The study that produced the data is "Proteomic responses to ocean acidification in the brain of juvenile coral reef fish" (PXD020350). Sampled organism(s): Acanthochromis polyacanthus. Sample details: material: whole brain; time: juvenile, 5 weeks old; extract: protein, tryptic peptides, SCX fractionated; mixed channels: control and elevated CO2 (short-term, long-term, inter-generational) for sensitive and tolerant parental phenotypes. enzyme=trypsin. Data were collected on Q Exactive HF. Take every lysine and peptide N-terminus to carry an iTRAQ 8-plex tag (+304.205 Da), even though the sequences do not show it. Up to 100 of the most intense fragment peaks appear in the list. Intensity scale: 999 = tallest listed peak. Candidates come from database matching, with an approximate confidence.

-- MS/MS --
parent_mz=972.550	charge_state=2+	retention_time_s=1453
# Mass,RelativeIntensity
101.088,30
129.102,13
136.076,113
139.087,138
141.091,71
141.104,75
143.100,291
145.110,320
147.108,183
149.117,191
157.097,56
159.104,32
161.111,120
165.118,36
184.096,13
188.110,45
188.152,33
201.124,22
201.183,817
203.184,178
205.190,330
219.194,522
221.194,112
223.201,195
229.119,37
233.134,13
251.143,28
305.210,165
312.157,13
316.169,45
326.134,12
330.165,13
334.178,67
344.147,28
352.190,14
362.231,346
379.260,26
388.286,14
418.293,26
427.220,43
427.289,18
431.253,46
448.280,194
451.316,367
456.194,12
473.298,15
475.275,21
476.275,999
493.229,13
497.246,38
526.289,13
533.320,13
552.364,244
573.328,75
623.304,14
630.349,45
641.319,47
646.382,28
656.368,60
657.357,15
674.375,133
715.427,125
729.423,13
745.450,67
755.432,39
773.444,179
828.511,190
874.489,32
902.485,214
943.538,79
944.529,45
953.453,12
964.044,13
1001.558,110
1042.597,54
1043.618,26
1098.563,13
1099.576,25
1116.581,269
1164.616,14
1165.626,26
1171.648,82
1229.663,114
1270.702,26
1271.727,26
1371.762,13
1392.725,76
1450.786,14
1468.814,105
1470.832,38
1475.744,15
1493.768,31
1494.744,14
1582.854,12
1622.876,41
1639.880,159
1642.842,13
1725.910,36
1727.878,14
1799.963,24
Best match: GNPTVEVDLYTK (0.99)
Mods: only the fixed ones | Backbone bonds with an ion: 11 of 11 | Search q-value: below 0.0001 | Precursor neutral mass: 1943.085 Da
Labelled peaks: 451.316 -> y1, 552.364 -> y2, 715.427 -> y3, 828.511 -> y4, 943.538 -> y5, 1042.597 -> y6, 1171.648 -> y7, 1371.762 -> y9, 1468.814 -> y10, 1582.854 -> y11, 362.231 -> b1, 476.275 -> b2, 573.328 -> b3, 674.375 -> b4, 773.444 -> b5, 902.485 -> b6, 1001.558 -> b7, 1116.581 -> b8, 1229.663 -> b9, 1392.725 -> b10, 1493.768 -> b11, 656.368 -> b4-H2O, 755.432 -> b5-H2O, 1098.563 -> b8-H2O, 448.280 -> a2, 646.382 -> a4, 745.450 -> a5, 874.489 -> a6, 201.124 -> internal-TV, 229.119 -> internal-VE, 312.157 -> internal-TVE-H2O, 330.165 -> internal-TVE, 427.220 -> internal-PTVE, 493.229 -> internal-DLYT, 526.289 -> internal-PTVEV, 136.076 -> Y immonium, 305.210 -> intact tag